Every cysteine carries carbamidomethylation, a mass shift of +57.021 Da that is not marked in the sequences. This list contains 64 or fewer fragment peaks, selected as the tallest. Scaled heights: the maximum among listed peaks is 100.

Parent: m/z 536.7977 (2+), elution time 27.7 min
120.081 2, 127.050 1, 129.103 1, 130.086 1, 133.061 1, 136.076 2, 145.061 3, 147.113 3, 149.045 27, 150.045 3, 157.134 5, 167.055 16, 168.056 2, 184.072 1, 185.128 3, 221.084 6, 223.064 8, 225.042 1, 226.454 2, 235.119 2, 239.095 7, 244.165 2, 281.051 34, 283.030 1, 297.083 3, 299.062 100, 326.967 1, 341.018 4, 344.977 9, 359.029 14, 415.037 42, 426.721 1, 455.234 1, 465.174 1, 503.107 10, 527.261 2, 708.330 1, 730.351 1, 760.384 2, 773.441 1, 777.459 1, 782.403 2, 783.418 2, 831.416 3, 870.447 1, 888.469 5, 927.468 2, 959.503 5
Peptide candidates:
* IADDGELLVK, probability 90%
Formula: C47H81N11O17; Calculated mass: 1071.5812 Da; Precursor error: -0.3 ppm; Share of listed intensity explained: 7%; Precursor neutral mass: 1071.581 Da; Order taken from the database: D4-V9
Assignments: y1-H2O+ 129.103 | y1-NH3+ 130.086 | y1+ 147.113 | a2+ 157.134 | b2+ 185.128 | y7+ 773.441 | y8+ 888.469 | y9+ 959.503

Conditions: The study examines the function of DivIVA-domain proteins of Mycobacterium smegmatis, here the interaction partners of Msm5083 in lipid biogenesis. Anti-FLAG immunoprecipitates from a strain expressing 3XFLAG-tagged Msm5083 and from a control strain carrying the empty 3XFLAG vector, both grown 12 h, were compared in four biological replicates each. Sample conditions: organism: Mycobacterium smegmatis; material: cell lysate immunoprecipitate; treatment: anti-FLAG pull-down; time: 12 h growth. Digested with trypsin. MS2 spectra: HCD, acquired on orbitrap.